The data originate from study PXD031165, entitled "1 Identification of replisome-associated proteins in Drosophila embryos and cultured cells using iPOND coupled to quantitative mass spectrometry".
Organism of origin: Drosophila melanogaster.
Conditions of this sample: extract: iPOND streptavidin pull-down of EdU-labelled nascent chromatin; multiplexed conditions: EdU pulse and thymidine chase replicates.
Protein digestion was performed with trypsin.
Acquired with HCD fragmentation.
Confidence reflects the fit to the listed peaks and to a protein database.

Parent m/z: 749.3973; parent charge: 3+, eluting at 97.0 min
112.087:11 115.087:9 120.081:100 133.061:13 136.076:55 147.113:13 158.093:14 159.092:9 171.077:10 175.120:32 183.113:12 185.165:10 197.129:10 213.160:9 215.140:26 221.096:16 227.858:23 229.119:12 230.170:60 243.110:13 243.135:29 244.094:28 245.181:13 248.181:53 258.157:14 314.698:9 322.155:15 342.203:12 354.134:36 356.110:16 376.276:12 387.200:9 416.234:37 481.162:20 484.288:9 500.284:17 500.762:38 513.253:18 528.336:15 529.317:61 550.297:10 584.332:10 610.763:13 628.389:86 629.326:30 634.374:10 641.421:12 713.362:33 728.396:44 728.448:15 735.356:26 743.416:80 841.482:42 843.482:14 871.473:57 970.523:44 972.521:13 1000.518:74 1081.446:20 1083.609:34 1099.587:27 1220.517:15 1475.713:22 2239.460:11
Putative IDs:
* [TMT6plex]-ADLVDQEVLELVEIEM[Oxidation]R - almost certain, 99%
Precursor mass error: -0.6 ppm; Explained intensity: 50%; Cleavages seen: 9 of 16; Species: Drosophila melanogaster; Precursor neutral mass: 2245.170 Da; Order not shown by the fragments: A1-D2, L9-E15
Assignments:
112.087 11 Imm-R-NH3
115.087 9 none
120.081 100 none
133.061 13 none
136.076 55 none
147.113 13 none
158.093 14 y1-NH3
159.092 9 none
171.077 10 none
175.120 32 y1
183.113 12 none
185.165 10 none
197.129 10 none
213.160 9 none
215.140 26 none
221.096 16 none
227.858 23 none
229.119 12 none
230.170 60 whole tag
243.110 13 none
243.135 29 none
244.094 28 none
245.181 13 none
248.181 53 none
258.157 14 y2-CH4SO
314.698 9 none
322.155 15 y2
342.203 12 EVL internal
354.134 36 none
356.110 16 none
376.276 12 none
387.200 9 y3-CH4SO
416.234 37 b2
481.162 20 none
484.288 9 none
500.284 17 y4-CH4SO
500.762 38 none
513.253 18 none
528.336 15 none
529.317 61 b3
550.297 10 none
584.332 10 none
610.763 13 none
628.389 86 b4
629.326 30 y5-CH4SO
634.374 10 none
641.421 12 none
713.362 33 none
728.396 44 y6-CH4SO
728.448 15 none
735.356 26 none
743.416 80 b5
841.482 42 y7-CH4SO
843.482 14 a6
871.473 57 b6
970.523 44 y8-CH4SO
972.521 13 a7
1000.518 74 b7
1081.446 20 none
1083.609 34 y9-CH4SO
1099.587 27 b8
1220.517 15 none
1475.713 22 none
2239.460 11 none